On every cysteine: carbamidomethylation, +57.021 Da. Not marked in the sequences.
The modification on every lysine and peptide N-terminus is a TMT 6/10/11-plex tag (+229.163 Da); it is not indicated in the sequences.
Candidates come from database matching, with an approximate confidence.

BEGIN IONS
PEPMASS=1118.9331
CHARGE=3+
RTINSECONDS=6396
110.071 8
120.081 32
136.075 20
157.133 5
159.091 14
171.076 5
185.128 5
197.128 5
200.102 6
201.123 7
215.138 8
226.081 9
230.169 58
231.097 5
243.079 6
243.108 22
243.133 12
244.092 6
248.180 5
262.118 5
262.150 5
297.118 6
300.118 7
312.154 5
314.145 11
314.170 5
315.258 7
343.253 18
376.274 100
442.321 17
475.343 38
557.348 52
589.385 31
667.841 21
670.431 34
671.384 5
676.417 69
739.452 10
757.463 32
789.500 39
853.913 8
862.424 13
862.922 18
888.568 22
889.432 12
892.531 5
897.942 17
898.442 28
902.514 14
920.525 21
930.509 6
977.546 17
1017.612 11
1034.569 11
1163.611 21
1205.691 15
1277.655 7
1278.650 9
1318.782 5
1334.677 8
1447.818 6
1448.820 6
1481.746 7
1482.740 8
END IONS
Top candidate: LVDISYGGENGFNQAIELSTEVLSNVK
Confidence: confident, 99%
Mods: only the fixed ones
Molecular formula: C143[13C]8H242N34[15N]2O49
Matched intensity: 81%
Cleavages seen: 22 of 26
Protein match: Eukaryotic peptide chain release factor subunit 1 (Etf1, Q8BWY3)
Position in protein: 253-279
Order not fixed by the main ion series: N13-I16, S19-T20
Assignments:
m/z 120.08: immonium F
m/z 136.08: immonium Y
m/z 157.13: int(AI-CO)
m/z 185.13: int(AI)
m/z 200.10: int(QA)
m/z 201.12: int(IS)
m/z 215.14: int(IE-CO)
m/z 226.08: int(EN-H2O)
m/z 230.17: tag ion
m/z 231.10: int(TE)
m/z 243.11: int(NQ)
m/z 243.13: int(IE)
m/z 244.09: int(EN)
m/z 262.12: int(FN)
m/z 314.15: int(NQA)
m/z 314.17: int(AIE)
m/z 315.26: a1
m/z 343.25: b1
m/z 376.27: y1
m/z 442.32: b2
m/z 475.34: y2
m/z 557.35: b3
m/z 589.39: y3
m/z 670.43: b4
m/z 676.42: y4
m/z 739.45: b5-H2O
m/z 757.46: b5
m/z 789.50: y5
m/z 888.57: y6
m/z 892.53: a6
m/z 902.51: b6-H2O
m/z 920.53: b6
m/z 977.55: b7
m/z 1017.61: y7
m/z 1034.57: b8
m/z 1163.61: b9
m/z 1205.69: y9
m/z 1277.66: b10
m/z 1278.65: b10 iso1
m/z 1318.78: y10
m/z 1334.68: b11
m/z 1447.82: y11
m/z 1448.82: y11 iso1
m/z 1481.75: b12
m/z 1482.74: b12 iso1

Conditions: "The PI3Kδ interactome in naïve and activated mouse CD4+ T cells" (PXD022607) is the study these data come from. The sample was prepared from Mus musculus. Sample conditions: material: CD4+ T cell blasts; extract: streptavidin affinity purification; mixed: p110δ-AviTag vs control pull-down, unstimulated vs TCR-stimulated. The digesting enzyme was trypsin. For these measurements the instrument was Q Exactive Plus and fragmentation was done by HCD.